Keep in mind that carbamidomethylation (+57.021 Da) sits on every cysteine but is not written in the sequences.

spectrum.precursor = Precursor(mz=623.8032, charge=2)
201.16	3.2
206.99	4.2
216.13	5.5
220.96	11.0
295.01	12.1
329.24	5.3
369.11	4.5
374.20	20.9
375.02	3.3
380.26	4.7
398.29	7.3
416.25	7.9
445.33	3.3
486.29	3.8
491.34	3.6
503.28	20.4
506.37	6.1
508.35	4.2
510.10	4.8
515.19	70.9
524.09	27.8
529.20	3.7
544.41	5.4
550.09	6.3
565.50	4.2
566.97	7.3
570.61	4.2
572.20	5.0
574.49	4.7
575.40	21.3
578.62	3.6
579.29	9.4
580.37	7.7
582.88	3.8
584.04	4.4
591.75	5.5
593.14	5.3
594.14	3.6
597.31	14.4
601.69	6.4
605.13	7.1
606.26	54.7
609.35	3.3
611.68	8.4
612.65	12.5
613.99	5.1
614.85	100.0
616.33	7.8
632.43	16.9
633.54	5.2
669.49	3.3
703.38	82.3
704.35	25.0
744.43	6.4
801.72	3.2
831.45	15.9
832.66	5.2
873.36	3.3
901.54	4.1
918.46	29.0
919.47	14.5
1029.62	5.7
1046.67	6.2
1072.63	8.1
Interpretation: AEQSKAEEAQR
Confidence in the match: secure
Modifications: none
Chemical formula: C49H83N17O21
Calculated monoisotopic mass: 1245.5949 Da
Precursor mass error: -2.5 ppm
Matched intensity: 56%
Stretches of unproven order: A1-E2, A9-Q10
Fragment annotation:
614.85,prec-H2O++
703.38,y6
918.46,y8
524.09,y9++
704.35,y6 M+1
374.20,y3
503.28,y4
632.43,y5
831.45,y7
919.47,y8 M+1
597.31,b6-H2O
579.29,y10-H2O++
1072.63,b10
416.25,b4
398.29,b4-H2O
744.43,b7
1046.67,y9
544.41,b5
329.24,b3
633.54,y5 M+1
901.54,y8-NH3
486.29,y4-NH3
375.02,y3 M+1
873.36,b8
201.16,b2

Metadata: The sample comes from Mus musculus. Conditions of this sample: strain: Neuro2A; material: cells; extract: FLAG immunoprecipitate. Protease used: trypsin. The mass spectrometer was LTQ Orbitrap. Fragment masses are of low resolution, good to about 0.5 m/z.